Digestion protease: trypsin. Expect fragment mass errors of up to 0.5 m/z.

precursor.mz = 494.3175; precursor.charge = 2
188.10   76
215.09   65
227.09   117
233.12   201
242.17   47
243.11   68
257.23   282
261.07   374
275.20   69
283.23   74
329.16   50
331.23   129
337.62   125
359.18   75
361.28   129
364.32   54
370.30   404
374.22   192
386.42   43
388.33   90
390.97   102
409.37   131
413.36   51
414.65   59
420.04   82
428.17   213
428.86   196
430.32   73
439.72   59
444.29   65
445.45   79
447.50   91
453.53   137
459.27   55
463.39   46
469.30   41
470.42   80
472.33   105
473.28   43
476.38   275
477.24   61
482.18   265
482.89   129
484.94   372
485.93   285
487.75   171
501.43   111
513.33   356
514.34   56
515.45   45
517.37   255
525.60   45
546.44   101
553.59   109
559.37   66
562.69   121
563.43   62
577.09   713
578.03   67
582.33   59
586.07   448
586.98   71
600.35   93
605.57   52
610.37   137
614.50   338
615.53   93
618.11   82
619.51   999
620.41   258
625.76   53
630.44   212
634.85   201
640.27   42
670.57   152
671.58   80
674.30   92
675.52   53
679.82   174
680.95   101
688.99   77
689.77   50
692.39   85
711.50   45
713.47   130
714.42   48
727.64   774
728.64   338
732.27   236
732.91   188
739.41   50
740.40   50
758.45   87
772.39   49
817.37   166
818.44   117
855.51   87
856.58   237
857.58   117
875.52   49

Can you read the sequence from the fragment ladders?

The precursor's neutral mass is 986.620 Da, given m/z 494.3175 and charge 2+.

y series from the C-terminal end, starting value H2O + H+ (19.018):
y2 275.20: +256.18 = maybe K/Q + K/Q
y3 388.33: +113.13 = L/I
y4 501.43: +113.10 = L/I
y5 614.50: +113.07 = L/I
y6 727.64: +113.14 = L/I
y7 856.58: +128.94 = E
Last y -> MH+ (whole peptide): 131.05 = M

Reading the b ions from the N-terminus, with a proton (1.007) as the start:
b2 261.07: +260.06 = a gap that could be E + M, or F + L/I, or L/I + M(+15.99), or P + Y
b3 374.22: +113.15 = L/I
b5 600.35: +226.13 = a gap that could be E + P, or L/I + L/I
b6 713.47: +113.12 = L/I
Going from the last b ion to the whole peptide (MH+ minus water): 256.15 = maybe K/Q + K/Q

Result: MELLLL<256.18>, incomplete where a mass is shown. Read L as L or I.

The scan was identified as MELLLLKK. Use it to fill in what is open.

256.18 Da is KK, whose residues add up to 256.190.
The whole peptide comes to 986.620 Da, against 986.620 measured.

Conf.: almost certain
Annotated peaks:
mz,ion
233.12,a2
243.11,b2-H2O
257.23,y2-H2O
261.07,b2
275.20,y2
364.32,y6 2+
370.30,y3-H2O
374.22,b3
388.33,y3
428.86,y7 2+
459.27,a4
469.30,b4-H2O
484.94,parent-H2O 2+
501.43,y4
582.33,b5-H2O
600.35,b5
614.50,y5
615.53,y5 isotope
713.47,b6
714.42,b6 isotope
727.64,y6
728.64,y6 isotope
856.58,y7
857.58,y7 isotope